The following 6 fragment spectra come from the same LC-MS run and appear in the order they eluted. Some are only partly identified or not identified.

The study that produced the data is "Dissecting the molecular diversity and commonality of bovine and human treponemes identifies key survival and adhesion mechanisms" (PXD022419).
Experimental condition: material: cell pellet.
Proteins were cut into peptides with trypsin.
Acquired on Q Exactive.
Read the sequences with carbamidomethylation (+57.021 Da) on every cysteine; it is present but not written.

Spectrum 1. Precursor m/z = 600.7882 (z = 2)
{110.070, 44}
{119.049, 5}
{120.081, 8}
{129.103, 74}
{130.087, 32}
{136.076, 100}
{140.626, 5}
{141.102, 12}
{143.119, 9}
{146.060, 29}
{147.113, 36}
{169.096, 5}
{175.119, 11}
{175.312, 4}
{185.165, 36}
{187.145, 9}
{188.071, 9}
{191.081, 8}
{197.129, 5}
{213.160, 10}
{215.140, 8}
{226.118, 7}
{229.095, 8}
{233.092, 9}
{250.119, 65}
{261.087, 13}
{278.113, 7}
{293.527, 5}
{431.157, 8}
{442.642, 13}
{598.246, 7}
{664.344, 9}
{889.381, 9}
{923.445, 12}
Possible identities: unassigned

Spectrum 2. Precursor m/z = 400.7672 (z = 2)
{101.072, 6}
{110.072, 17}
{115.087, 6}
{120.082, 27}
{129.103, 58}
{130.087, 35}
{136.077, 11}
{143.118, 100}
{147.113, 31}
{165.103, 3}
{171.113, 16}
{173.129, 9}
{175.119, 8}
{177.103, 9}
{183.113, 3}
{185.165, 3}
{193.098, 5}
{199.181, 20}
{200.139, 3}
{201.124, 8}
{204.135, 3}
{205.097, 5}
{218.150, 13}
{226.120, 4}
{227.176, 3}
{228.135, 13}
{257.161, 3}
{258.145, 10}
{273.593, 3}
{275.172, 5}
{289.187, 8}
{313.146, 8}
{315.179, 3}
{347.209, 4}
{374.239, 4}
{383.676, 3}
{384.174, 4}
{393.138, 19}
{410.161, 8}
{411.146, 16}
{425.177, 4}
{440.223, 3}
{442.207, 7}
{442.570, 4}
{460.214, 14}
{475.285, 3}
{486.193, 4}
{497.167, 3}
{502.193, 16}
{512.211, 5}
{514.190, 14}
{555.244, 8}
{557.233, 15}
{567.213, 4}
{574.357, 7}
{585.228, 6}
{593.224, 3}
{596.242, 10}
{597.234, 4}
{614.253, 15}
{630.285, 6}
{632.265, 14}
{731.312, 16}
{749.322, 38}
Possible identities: {"LLVTVQK": 0.80}
Annotation:
ion	m/z
Q immonium	101.072
y(1)-H2O	129.103
y(1)-NH3	130.087
y(1)	147.113
a(2)	199.181
b(2)	227.176
y(2)-H2O	257.161
y(2)-NH3	258.145
y(2)	275.172
y(3)	374.239
y(4)	475.285
y(5)	574.357

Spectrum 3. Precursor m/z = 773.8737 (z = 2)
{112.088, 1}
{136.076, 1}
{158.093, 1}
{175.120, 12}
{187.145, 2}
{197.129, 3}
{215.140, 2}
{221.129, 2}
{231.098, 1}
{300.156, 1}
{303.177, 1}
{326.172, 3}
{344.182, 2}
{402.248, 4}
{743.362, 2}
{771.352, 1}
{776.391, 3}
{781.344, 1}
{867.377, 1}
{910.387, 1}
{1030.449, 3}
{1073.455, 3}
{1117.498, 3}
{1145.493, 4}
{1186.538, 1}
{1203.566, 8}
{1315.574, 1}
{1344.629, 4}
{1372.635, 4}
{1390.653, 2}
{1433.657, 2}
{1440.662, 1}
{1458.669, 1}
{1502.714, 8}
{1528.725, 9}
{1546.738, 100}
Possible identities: unidentified

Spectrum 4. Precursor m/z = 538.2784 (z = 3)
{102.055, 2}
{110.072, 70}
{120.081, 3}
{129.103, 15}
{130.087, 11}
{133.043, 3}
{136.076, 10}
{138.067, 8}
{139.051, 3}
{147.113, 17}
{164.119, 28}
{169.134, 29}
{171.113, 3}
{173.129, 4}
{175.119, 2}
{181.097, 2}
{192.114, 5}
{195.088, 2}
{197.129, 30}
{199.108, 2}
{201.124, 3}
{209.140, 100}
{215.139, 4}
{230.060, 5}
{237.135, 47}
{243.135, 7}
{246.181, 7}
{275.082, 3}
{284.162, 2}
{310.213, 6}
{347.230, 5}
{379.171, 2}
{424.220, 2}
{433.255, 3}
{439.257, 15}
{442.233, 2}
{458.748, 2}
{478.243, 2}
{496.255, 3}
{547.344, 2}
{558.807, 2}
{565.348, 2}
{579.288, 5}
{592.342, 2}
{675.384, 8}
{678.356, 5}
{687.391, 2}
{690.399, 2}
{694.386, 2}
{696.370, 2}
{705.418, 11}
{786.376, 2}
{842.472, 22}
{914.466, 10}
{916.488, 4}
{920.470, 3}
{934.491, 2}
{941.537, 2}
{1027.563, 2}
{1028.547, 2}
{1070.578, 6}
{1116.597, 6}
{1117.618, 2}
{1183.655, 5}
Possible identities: {"CNPTLLGYEYVRK": 0.70}
Annotation:
ion	m/z
E immonium	102.055
y(1)-H2O	129.103
y(1)-NH3	130.087
a(1)	133.043
Y immonium	136.076
y(1)	147.113
b(2)	275.082
y(4)	565.348
y(5)	694.386
y(7)	914.466
y(8)	1027.563

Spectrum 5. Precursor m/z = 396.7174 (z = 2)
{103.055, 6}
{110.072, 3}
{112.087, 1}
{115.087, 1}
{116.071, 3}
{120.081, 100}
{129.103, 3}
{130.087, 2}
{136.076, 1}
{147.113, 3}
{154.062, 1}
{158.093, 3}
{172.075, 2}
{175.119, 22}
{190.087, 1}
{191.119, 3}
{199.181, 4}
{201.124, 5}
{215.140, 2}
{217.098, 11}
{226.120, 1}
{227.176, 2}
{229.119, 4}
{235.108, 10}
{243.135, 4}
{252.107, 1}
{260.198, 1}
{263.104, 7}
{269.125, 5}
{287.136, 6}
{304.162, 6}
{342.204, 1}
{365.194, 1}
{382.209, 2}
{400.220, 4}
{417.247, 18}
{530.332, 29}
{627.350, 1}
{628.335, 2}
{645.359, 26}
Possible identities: no peptide assigned

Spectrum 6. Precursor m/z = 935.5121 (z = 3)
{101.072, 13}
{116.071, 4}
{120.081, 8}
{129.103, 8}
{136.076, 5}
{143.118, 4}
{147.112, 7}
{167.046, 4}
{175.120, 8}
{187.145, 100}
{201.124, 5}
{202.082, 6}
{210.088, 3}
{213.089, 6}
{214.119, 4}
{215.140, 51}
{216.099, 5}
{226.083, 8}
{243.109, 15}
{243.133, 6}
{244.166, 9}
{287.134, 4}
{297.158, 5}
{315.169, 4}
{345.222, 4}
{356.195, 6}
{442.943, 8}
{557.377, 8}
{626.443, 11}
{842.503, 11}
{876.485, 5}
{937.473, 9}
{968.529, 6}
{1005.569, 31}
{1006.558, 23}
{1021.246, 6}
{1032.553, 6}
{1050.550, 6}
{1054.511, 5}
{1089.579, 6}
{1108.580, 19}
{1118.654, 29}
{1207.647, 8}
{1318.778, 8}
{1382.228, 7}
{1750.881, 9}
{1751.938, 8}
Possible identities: {"TILSNVNQLASDTESLIYSELRLPK": 0.90}
Annotation:
ion	m/z
Q immonium	101.072
y(1)-H2O	129.103
Y immonium	136.076
y(1)	147.112
a(2)	187.145
LS internal	201.124
SN internal	202.082
NV internal	214.119
b(2)	215.140
NQ internal	243.109
EL internal	243.133
y(2)	244.166
NQL internal	356.195
y(5)	626.443
y(7)	842.503
y(8)	1005.569
y(9)	1118.654
y(11)	1318.778